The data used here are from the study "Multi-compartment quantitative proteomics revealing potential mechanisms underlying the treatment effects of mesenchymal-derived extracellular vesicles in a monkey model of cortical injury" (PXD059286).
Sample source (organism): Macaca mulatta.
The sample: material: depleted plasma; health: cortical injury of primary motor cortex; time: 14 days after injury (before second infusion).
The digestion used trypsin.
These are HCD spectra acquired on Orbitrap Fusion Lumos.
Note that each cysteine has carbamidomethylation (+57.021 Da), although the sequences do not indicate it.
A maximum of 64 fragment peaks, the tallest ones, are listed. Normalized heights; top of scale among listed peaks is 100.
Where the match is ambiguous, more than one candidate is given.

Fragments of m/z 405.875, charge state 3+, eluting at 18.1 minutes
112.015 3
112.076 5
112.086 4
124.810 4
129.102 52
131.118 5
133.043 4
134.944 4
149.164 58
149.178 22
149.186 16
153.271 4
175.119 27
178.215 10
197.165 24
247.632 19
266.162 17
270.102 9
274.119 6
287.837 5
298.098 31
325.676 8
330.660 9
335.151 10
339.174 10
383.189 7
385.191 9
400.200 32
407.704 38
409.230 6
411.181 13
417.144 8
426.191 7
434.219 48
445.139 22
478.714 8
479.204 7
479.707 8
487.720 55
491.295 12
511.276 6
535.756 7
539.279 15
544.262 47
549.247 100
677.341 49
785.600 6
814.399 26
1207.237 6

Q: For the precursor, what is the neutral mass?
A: The calculation (m/z − 1.00728) × 3 returns 1214.603 Da.

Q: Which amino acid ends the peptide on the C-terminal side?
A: Arginine, symbol R.

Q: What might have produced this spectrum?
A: KICHKDVCR (high, 99%)

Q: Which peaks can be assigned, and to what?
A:
112.086 imm(R-NH3)
133.043 imm(C(cam))
175.119 y1
266.162 internal-HK
270.102 internal-CH-CO
298.098 internal-CH
325.676 b5-NH3 2+
330.660 y5-NH3 2+
335.151 y2
339.174 y5 2+
383.189 b6-NH3 2+
385.191 b3-NH3
400.200 precursor-NH3 3+
407.704 y6 2+
411.181 internal-ICH
426.191 internal-CHK
434.219 y3
478.714 y7-H2O 2+
479.204 y7-NH3 2+
479.707 y7-NH3 2+ 13C
487.720 y7 2+
539.279 b4
544.262 y8 2+
549.247 y4
677.341 y5
814.399 y6

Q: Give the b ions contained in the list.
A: b4.

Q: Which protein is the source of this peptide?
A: Complement C3 (LOC714514, A0A5F7ZKP5), residues 1588 to 1596.

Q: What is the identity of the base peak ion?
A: The ion observed at m/z 549.247 is y4. It represents the last 4 residues (DVCR), charge 1+.